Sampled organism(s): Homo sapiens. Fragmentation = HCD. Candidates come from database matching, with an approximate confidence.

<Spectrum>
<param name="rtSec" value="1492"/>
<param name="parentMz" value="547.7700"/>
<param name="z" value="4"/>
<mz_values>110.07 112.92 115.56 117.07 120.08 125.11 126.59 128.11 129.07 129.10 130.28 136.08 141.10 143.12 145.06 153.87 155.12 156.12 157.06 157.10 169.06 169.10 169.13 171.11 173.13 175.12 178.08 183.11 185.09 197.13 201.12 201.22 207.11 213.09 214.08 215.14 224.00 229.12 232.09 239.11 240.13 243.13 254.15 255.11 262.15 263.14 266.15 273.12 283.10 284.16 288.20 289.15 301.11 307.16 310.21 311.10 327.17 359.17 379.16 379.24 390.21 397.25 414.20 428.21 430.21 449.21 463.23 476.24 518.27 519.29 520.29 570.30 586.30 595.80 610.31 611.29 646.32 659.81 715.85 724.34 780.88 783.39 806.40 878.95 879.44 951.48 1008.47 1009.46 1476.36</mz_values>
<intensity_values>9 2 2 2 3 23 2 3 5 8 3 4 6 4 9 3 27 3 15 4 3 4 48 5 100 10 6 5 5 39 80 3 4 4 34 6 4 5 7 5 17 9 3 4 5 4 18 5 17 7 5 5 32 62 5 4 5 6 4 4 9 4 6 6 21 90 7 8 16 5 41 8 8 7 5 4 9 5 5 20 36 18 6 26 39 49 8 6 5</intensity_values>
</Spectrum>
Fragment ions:
110.07 Imm-H
173.13 a2
175.12 y1
183.11 b2-H2O
201.12 b2
214.08 int SGS-H2O
232.09 int SGS
240.13 b3-H2O
262.15 y2
266.15 int SPV-H2O
284.16 int SPV
310.21 int PVL
327.17 b4-H2O
390.21 y4
397.25 int SPVL
414.20 b5-H2O
476.24 y9++
518.27 y5
586.30 y16+++
610.31 b12-H2O++
646.32 y6
659.81 y12++
724.34 y13++
780.88 y14++
783.39 y7
878.95 y16++
951.48 y9
Shortlist:
1) LSGSSPVLEETHPAHQQGASR - 90%
Modifications: none; Theoretical neutral mass: 2187.0669 Da; Mass error: -7.3 ppm; Matched intensity: 43%; From protein: Lysosomal alpha-glucosidase (GAA, P10253)